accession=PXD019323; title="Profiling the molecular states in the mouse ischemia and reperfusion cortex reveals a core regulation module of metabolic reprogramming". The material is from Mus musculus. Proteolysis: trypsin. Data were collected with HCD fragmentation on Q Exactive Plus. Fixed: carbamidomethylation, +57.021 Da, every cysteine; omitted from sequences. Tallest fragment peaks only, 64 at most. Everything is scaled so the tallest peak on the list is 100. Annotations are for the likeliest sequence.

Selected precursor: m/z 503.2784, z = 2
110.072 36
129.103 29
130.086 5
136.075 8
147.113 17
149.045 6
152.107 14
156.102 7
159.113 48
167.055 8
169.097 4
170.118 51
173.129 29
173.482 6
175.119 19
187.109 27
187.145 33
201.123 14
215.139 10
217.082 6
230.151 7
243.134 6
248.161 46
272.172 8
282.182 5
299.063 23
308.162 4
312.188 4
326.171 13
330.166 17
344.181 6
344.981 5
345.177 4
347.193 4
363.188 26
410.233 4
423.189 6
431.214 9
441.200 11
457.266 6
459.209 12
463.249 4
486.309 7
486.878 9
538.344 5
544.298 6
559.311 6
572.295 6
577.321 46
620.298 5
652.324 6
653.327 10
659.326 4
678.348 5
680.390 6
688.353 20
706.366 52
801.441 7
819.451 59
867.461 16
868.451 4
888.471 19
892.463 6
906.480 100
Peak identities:
129.103 → y1-18
130.086 → y1-17
147.113 → y1
159.113 → a2
169.097 → b2-18
173.129 → int. SL-28
187.109 → b2
201.123 → int. SL
215.139 → int. LE-28
217.082 → int. DT
230.151 → y2-18
243.134 → int. LE
248.161 → y2
282.182 → b3-18
326.171 → int. EK(hib)-18
330.166 → int. K(hib)D
344.181 → int. EK(hib)
345.177 → y3-18
363.188 → y3
410.233 → y6(2+)
431.214 → int. K(hib)DT
441.200 → int. EK(hib)D-18
457.266 → int. LEK(hib)
459.209 → int. EK(hib)D
544.298 → int. SLEK(hib)
559.311 → y4-18
572.295 → int. LEK(hib)D
577.321 → y4
688.353 → y5-18
706.366 → y5
801.441 → y6-18
819.451 → y6
888.471 → y7-18
906.480 → y7
Best match: VSLEK(hib)DTK - 0.90
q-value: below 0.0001; From protein: Neurofilament medium polypeptide (Nefm, P08553); Protein's organism: Mus musculus; Observed mass: 1004.542 Da